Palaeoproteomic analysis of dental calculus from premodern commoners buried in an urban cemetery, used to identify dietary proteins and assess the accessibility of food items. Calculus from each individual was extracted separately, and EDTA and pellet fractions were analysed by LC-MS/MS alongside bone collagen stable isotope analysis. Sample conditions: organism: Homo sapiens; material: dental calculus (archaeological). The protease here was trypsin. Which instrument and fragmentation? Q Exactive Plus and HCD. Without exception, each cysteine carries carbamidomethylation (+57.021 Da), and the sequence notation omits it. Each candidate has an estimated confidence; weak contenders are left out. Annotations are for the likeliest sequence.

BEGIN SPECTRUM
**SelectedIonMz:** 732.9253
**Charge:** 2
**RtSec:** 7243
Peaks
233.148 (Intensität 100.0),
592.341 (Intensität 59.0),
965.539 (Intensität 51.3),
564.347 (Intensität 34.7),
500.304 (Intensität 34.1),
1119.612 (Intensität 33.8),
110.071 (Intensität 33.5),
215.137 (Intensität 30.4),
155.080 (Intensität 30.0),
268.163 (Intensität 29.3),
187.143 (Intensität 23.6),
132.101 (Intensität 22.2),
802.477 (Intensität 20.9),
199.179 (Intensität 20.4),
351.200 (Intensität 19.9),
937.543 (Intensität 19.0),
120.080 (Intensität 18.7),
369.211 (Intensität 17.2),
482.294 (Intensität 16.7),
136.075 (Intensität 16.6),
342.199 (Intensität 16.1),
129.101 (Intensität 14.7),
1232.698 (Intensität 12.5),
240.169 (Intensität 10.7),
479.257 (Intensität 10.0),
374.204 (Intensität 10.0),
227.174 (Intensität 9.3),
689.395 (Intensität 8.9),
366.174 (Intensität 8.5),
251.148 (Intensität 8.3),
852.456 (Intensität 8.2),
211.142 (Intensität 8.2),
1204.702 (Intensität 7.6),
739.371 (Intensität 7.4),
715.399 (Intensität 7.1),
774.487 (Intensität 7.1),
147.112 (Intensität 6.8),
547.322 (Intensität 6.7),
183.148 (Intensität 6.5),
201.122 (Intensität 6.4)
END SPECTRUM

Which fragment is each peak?
y_1+ at 132.10, y_2+ at 233.15, y_5+ at 500.30, b_2+ at 227.17, b_3+ at 342.20, b_5+ at 592.34, b_6+ at 689.40, b_7+ at 802.48, b_8+ at 965.54, b_10+ at 1119.61, b_11+ at 1232.70, y_2-H2O+ at 215.14, y_5-H2O+ at 482.29, a_2+ at 199.18, a_5+ at 564.35, a_7+ at 774.49, a_8+ at 937.54, a_11+ at 1204.70, int. PG at 155.08, int. PL-CO at 183.15, int. PL at 211.14, int. LH at 251.15, int. PGL at 268.16, int. DLH at 366.17, int. PGLT at 369.21, int. PLY at 374.20, int. LDLH at 479.26, immonium H at 110.07, immonium Y at 136.08

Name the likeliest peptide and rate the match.
1. LLDLHPLYPGLTL (confident)

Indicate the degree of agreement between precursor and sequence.
The mass error is -1.9 ppm, as the calculated m/z is 732.9267.

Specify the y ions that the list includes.
y1, y2 and y5.

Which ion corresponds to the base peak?
m/z 233.148 = y_2+; the last 2 residues (TL), charge 1+.

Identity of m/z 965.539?
m/z 965.539 = b_8+; the first 8 residues (LLDLHPLY), charge 1+.